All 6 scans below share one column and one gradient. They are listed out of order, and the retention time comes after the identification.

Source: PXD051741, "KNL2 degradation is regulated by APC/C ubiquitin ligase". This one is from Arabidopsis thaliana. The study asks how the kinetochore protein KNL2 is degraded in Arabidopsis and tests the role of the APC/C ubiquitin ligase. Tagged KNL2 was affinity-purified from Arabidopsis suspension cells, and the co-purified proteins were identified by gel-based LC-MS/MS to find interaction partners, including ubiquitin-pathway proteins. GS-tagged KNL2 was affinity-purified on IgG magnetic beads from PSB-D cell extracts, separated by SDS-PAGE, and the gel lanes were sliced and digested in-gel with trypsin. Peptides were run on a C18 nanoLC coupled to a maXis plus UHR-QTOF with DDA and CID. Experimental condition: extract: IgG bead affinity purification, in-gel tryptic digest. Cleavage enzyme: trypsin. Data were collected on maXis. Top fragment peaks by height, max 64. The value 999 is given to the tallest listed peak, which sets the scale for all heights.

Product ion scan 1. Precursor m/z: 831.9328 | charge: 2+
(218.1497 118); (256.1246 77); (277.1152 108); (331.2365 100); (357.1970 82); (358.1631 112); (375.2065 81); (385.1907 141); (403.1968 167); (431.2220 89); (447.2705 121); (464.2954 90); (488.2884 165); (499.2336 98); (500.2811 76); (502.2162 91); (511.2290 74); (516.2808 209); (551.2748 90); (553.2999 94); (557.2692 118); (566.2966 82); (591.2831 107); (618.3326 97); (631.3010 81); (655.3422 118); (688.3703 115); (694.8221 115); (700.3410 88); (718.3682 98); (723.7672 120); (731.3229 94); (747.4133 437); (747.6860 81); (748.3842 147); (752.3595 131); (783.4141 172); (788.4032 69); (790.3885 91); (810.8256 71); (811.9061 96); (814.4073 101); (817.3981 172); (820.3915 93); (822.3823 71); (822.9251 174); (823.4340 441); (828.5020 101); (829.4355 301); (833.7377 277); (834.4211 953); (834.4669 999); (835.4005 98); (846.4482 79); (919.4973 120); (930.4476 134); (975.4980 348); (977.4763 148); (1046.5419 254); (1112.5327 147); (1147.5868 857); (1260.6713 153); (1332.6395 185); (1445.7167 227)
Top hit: PASFLTAEKEEEIAK 99%
Fragment ions:
m/z 218.1497: y2
m/z 331.2365: y3
m/z 718.3682: y6
m/z 846.4482: y7
m/z 975.4980: y8
m/z 1046.5419: y9
m/z 1147.5868: y10
m/z 1260.6713: y11
m/z 783.4141: y14(2+)
m/z 256.1246: b3
m/z 403.1968: b4
m/z 516.2808: b5
m/z 688.3703: b7
m/z 817.3981: b8
m/z 1332.6395: b12
m/z 1445.7167: b13
m/z 700.3410: y6-H2O
m/z 829.4355: y7-NH3
m/z 385.1907: b4-H2O
m/z 488.2884: a5
m/z 822.9251: parent-H2O(2+)
m/z 823.4340: parent-NH3(2+)
RT (min): 33.0

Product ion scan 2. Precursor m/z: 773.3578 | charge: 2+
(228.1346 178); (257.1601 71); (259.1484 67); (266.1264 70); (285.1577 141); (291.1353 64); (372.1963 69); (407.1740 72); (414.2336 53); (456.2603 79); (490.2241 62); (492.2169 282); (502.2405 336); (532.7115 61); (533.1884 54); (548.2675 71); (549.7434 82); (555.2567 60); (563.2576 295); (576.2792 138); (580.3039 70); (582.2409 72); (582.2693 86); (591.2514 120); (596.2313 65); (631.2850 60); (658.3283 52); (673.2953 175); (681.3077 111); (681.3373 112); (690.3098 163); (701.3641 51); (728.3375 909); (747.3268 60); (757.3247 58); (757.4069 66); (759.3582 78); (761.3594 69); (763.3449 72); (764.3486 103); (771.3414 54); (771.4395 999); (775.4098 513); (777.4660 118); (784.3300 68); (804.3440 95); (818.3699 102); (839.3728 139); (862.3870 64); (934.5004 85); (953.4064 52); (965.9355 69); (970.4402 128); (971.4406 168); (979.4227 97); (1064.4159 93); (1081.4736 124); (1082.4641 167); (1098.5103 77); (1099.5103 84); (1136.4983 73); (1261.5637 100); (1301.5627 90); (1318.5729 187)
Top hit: NLGYQNQPEHQAF 99%
Fragment ions:
m/z 502.2405: y4
m/z 631.2850: y5
m/z 728.3375: y6
m/z 970.4402: y8
m/z 1098.5103: y9
m/z 549.7434: y9(2+)
m/z 1261.5637: y10
m/z 1318.5729: y11
m/z 228.1346: b2
m/z 285.1577: b3
m/z 576.2792: b5
m/z 818.3699: b7
m/z 839.3728: y7-NH3
m/z 953.4064: y8-NH3
m/z 1081.4736: y9-NH3
m/z 1301.5627: y11-NH3
m/z 673.2953: b6-NH3
m/z 582.2693: b10-H2O(2+)
m/z 257.1601: a3
m/z 764.3486: parent-H2O(2+)
m/z 563.2576: PEHQA internal
m/z 1099.5103: y9 iso1
RT (min): 31.3

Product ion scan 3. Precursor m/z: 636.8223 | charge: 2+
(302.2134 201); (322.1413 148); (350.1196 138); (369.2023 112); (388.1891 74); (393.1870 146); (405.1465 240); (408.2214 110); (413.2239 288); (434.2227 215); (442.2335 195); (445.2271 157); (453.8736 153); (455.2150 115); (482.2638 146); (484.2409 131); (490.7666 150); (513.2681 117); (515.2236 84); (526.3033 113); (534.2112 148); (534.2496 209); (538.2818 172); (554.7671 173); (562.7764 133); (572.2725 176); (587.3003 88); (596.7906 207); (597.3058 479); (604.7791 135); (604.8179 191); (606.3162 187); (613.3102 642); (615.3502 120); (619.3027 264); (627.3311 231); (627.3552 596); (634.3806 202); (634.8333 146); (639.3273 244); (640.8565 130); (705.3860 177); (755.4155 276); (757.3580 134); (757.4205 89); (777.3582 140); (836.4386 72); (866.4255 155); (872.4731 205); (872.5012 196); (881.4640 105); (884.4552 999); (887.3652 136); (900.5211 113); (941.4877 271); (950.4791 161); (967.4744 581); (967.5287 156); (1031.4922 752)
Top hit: LQM[Oxidation]EQTLHTR 99%
Fragment ions:
m/z 413.2239: y3
m/z 526.3033: y4
m/z 627.3552: y5
m/z 755.4155: y6
m/z 884.4552: y7
m/z 1031.4922: y8
m/z 369.2023: y6-H2O(2+)
m/z 434.2227: y7-NH3(2+)
m/z 604.8179: parent-CH4SO(2+)
RT (min): 21.3

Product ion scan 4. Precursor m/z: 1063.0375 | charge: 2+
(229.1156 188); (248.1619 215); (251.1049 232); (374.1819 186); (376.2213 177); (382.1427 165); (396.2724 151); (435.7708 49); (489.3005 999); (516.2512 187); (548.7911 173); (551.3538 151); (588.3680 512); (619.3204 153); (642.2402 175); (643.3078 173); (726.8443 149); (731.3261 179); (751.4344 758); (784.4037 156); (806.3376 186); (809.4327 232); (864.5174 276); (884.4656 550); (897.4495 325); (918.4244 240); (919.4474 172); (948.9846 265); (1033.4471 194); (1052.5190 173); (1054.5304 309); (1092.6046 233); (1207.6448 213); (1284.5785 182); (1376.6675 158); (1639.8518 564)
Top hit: DLEQN[Deamidated]GFLDDLIYVLQTK 95%
Fragment ions:
m/z 248.1619: y2
m/z 376.2213: y3
m/z 489.3005: y4
m/z 588.3680: y5
m/z 751.4344: y6
m/z 864.5174: y7
m/z 1207.6448: y10
m/z 1639.8518: y14
m/z 884.4656: y15(2+)
m/z 948.9846: y16(2+)
m/z 229.1156: b2
m/z 918.4244: b8
m/z 1033.4471: b9
m/z 1054.5304: parent-NH3(2+)
RT (min): 94.9

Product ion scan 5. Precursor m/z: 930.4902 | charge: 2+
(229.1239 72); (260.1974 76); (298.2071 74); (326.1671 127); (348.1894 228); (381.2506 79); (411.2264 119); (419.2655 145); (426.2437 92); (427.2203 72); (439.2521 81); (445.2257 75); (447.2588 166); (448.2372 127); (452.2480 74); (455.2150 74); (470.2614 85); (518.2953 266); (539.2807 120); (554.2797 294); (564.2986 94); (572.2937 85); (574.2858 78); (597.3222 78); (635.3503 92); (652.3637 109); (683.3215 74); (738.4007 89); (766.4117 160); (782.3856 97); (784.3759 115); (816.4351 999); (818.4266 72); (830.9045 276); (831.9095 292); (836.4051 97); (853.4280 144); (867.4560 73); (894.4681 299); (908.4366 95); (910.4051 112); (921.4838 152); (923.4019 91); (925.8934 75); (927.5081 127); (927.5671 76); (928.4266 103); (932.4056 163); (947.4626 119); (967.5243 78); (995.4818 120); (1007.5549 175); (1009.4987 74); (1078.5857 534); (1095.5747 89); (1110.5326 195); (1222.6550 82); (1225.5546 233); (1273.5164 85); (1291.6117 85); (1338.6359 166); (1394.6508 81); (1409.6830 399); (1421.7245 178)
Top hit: VEPIDEVAIQNLQTYK 99%
Fragment ions:
m/z 411.2264: y3
m/z 539.2807: y4
m/z 652.3637: y5
m/z 766.4117: y6
m/z 894.4681: y7
m/z 1007.5549: y8
m/z 1078.5857: y9
m/z 1421.7245: y12
m/z 816.4351: y14(2+)
m/z 326.1671: b3
m/z 439.2521: b4
m/z 554.2797: b5
m/z 683.3215: b6
m/z 782.3856: b7
m/z 853.4280: b8
m/z 921.4838: parent-H2O(2+)
m/z 455.2150: EPID internal
RT (min): 54.4

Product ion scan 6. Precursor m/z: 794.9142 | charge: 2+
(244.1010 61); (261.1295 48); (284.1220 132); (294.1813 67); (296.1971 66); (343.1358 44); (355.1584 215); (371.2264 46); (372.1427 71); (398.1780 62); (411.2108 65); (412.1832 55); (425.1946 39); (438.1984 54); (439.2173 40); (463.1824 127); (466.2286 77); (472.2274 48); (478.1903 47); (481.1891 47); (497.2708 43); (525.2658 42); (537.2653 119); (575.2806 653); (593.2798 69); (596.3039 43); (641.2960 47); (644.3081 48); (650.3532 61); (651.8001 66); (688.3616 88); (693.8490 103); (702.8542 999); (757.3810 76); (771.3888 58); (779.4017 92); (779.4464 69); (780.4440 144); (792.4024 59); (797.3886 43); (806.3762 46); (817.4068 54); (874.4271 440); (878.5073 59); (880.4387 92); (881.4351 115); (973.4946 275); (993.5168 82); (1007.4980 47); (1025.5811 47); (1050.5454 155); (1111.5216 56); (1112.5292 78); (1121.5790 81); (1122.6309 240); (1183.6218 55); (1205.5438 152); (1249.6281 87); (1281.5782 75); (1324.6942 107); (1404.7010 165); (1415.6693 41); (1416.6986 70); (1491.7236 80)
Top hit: AIPGEAGLTELAGDFK 99%
Fragment ions:
m/z 294.1813: y2
m/z 466.2286: y4
m/z 537.2653: y5
m/z 650.3532: y6
m/z 779.4017: y7
m/z 880.4387: y8
m/z 993.5168: y9
m/z 497.2708: y9(2+)
m/z 1050.5454: y10
m/z 1121.5790: y11
m/z 1404.7010: y14
m/z 702.8542: y14(2+)
m/z 596.3039: b7
m/z 693.8490: y14-H2O(2+)
m/z 284.1220: PGE internal
m/z 355.1584: PGEA internal
m/z 412.1832: PGEAG internal
m/z 525.2658: PGEAGL internal
RT (min): 57.0